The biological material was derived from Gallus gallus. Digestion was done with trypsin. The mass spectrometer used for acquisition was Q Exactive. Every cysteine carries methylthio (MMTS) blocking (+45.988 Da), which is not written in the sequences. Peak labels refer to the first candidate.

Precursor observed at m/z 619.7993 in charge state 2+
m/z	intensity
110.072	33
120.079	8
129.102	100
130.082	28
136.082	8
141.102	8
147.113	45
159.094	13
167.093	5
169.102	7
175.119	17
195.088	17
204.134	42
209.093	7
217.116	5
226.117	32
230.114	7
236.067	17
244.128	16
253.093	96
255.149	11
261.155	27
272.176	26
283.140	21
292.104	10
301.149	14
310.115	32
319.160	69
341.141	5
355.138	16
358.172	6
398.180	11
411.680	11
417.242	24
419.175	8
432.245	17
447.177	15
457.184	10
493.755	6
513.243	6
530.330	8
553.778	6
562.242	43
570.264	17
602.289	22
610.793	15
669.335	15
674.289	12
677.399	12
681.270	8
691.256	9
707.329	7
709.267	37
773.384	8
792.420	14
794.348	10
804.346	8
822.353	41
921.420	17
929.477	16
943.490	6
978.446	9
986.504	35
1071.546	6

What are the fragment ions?
y1 +K (147.11); y2 +N (261.16); y4 +VG (417.24); y5 +L (530.33); y6 +F (677.40); y7 +D (792.42); y8 +H (929.48); y9 +G (986.50); y9^2 (493.76); b2 +DH (253.09); b3 +G (310.12); b4 +H (447.18); b6 +DF (709.27); b6^2 (355.14); b7 +L (822.35); b7^2 (411.68); b8 +V (921.42); b9 +G (978.45); y1-18 (129.10); y2-17 (244.13); y3-17 (301.15); y10-17^2 (553.78); b3-18 (292.10); b6-18 (691.26); b7-18 (804.35); a6 (681.27); precursor-18^2 (610.79); internal HG-28 (167.09); internal HG (195.09); internal GHDF (457.18); internal HDFL (513.24); immonium H (110.07); immonium F (120.08)

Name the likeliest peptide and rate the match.
DHGHDFLVGNK (99%)

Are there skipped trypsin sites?
Count: 0.